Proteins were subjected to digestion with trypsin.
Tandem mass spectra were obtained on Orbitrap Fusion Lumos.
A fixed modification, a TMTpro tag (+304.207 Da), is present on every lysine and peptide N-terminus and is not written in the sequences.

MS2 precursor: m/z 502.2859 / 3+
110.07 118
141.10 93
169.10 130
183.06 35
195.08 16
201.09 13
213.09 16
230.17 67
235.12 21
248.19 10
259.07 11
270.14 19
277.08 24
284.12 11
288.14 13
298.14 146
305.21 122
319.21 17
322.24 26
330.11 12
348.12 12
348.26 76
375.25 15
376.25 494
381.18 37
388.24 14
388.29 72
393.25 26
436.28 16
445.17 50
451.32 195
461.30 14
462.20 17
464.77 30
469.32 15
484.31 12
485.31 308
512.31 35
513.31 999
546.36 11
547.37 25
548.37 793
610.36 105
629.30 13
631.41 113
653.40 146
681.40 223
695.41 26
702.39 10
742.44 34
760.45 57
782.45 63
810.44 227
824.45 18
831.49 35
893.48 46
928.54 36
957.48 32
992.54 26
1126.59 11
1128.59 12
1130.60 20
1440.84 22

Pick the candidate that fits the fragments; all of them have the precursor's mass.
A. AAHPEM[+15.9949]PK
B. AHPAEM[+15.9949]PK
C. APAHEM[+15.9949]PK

B, namely AHPAEM[+15.9949]PK.

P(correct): 99%
Ions assigned:
451.32	y(1)
548.37	y(2)
695.41	y(3)
824.45	y(4)
992.54	y(6)
376.25	b(1)
513.31	b(2)
610.36	b(3)
681.40	b(4)
810.44	b(5)
957.48	b(6)
631.41	y(3)-CH4SO
760.45	y(4)-CH4SO
831.49	y(5)-CH4SO
928.54	y(6)-CH4SO
893.48	b(6)-CH4SO
348.26	a(1)
485.31	a(2)
653.40	a(4)
782.45	a(5)
141.10	internal PA-CO
169.10	internal PA
201.09	internal AE
235.12	internal HP
259.07	internal EM[+15.9949]-H2O
277.08	internal EM[+15.9949]
298.14	internal PAE
330.11	internal AEM[+15.9949]-H2O
348.12	internal AEM[+15.9949]
445.17	internal PAEM[+15.9949]
110.07	immonium H
305.21	tag ion